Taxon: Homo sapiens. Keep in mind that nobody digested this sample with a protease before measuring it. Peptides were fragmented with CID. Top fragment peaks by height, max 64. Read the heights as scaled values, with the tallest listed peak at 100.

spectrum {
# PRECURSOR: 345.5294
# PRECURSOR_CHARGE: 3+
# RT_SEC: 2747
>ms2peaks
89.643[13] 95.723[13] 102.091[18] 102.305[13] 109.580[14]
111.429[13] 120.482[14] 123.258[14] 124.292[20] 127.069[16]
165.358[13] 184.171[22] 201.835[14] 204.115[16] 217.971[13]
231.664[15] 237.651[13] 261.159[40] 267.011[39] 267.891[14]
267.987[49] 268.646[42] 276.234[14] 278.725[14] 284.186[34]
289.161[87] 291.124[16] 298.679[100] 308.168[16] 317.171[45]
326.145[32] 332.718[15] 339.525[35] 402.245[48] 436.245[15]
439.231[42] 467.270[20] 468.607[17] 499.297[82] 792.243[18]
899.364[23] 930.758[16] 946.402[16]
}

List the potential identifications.
TSHIPPLNR
Estimated confidence: 0.99

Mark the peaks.
- 298.679: y5^2+
- 289.161: y2
- 499.297: y4
- 402.245: y3
- 317.171: b6^2+
- 268.646: b5^2+
- 439.231: b4
- 339.525: prec-H2O^3+
- 326.145: b3
- 467.270: y8^2+
- 308.168: b6-H2O^2+

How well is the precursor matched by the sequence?
The expected m/z is 345.5296, making the error -0.5 ppm.

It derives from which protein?
Interferon-stimulated 20 kDa exonuclease-like 2 (ISG20L2, Q9H9L3), residues 283 to 291.